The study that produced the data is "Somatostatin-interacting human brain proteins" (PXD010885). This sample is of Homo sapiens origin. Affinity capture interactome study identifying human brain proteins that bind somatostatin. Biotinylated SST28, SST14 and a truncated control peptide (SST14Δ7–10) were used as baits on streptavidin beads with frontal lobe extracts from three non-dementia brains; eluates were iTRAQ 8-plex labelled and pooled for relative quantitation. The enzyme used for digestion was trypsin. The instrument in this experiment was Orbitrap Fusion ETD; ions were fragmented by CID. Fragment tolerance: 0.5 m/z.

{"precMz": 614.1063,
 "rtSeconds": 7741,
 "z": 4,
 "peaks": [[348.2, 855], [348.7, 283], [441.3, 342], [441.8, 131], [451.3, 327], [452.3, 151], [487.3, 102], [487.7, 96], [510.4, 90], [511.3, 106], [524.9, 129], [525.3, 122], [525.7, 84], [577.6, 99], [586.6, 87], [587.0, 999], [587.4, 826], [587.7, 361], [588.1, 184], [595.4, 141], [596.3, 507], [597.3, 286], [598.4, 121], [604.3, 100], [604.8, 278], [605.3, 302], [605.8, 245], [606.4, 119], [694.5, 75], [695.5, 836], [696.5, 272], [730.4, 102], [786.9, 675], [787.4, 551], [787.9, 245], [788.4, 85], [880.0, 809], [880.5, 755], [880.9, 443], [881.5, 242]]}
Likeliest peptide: (itraq8)-FK(itraq8)EANNFLWPFK(itraq8)
Probability: 99%
Other candidates: none close
Precursor mass error: -3.0 ppm; Intensity explained: 34%; Stretches of unproven order: F1-F7, P10-F11
Ion assignments: y3^2 at 348.2, y4^2 at 441.3, y1 at 451.3, y3 at 695.5, y3 isotope at 696.5, b7^2 at 730.4, b8^2 at 786.9, b9^2 at 880.0